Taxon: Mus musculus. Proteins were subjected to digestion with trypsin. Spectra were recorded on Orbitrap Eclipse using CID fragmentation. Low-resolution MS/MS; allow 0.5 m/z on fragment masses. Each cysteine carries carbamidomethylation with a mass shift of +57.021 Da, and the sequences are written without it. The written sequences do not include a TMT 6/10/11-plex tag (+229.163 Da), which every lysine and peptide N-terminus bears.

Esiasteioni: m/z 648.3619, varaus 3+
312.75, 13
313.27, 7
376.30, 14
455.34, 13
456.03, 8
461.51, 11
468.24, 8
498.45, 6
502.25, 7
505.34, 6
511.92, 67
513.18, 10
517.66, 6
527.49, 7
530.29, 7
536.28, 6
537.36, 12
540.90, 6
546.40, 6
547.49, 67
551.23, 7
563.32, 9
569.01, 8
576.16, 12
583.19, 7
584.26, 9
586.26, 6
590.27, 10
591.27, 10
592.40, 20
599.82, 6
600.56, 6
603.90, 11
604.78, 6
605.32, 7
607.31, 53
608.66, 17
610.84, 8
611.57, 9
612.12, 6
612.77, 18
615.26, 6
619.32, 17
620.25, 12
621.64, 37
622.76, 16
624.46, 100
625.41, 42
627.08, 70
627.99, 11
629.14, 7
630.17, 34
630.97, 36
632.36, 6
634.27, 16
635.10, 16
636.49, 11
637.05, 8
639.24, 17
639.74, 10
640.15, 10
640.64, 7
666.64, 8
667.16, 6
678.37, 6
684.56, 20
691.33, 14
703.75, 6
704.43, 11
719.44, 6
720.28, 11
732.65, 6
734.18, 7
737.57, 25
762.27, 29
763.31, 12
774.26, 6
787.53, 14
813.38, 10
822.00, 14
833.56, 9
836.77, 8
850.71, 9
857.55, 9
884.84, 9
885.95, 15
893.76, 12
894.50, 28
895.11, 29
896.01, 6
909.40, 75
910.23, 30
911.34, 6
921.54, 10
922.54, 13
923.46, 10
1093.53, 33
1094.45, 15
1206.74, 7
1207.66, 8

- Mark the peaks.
  y4+ (527.49), y5+ +P (624.46), y5++ (312.75), y6+ +L (737.57), y7+ +L (850.71), y8+ +A (921.54), y8++ (461.51), y11++ +AFI (627.08), y12++ +D (684.56), y14++ +CD (822.00), b3+ +ACD (576.16), b4+ +D (691.33), b5+ +A (762.27), b6+ +F (909.40), b7++ +I (511.92), b8+ +A (1093.53), b8++ (547.49), b9+ +L (1206.74), b9++ (603.90), b13++ (836.77), y6-H2O+ (719.44), y5+ iso1 (625.41), b5+ iso1 (763.31), b6+ iso1 (910.23), b8+ iso1 (1094.45)

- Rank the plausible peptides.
  ACDDAFIALLPVRPR
Conf.: near certain

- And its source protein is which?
  Paternally-expressed gene 3 protein (Peg3, Q3URU2), residues 1179 to 1193.

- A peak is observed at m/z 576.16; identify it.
  The annotation at m/z 576.16 is b3+, which stands for the first 3 residues (ACD), charge 1+.

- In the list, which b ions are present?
  b3, b4, b5, b6, b7, b8, b9 and b13.

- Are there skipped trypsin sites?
  None present.